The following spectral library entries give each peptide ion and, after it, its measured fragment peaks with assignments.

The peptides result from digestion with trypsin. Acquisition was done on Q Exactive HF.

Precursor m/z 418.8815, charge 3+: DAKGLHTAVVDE
120.081	26	?
129.102	100	?
130.050	24	y1-H2O
130.065	7	?
130.086	19	?
132.102	5	?
133.086	9	?
136.075	28	?
141.066	8	?
143.053	4	?
143.118	9	?
147.113	10	?
148.060	17	y1
149.023	14	?
156.076	8	?
158.092	8	?
159.076	15	a2
159.092	11	?
166.062	5	?
173.093	5	?
173.129	16	?
175.086	6	?
175.119	18	?
176.082	12	?
179.048	7	?
181.098	6	?
183.112	5	?
183.148	5	?
185.056	13	?
186.123	5	?
187.072	4	b2
187.109	5	?
194.081	6	?
195.090	5	?
197.164	6	?
199.107	5	?
201.123	14	?
209.271	4	?
218.672	6	?
219.133	13	?
221.103	30	?
230.150	9	?
240.134	5	?
244.165	8	?
245.076	7	y2-H2O
249.098	10	?
263.085	6	y2
271.109	5	?
289.163	5	?
302.113	5	?
302.829	11	?
311.667	6	b6++
353.188	10	b7-H2O++
361.199	12	?
362.196	7	b7++
416.228	5	?
526.277	13	y10-NH3++
531.256	7	?
554.271	10	?
587.296	13	?
588.292	10	?
622.328	4	b6
669.334	5	?
707.408	5	?
708.339	5	?
794.417	5	b8
Reliability: 0.99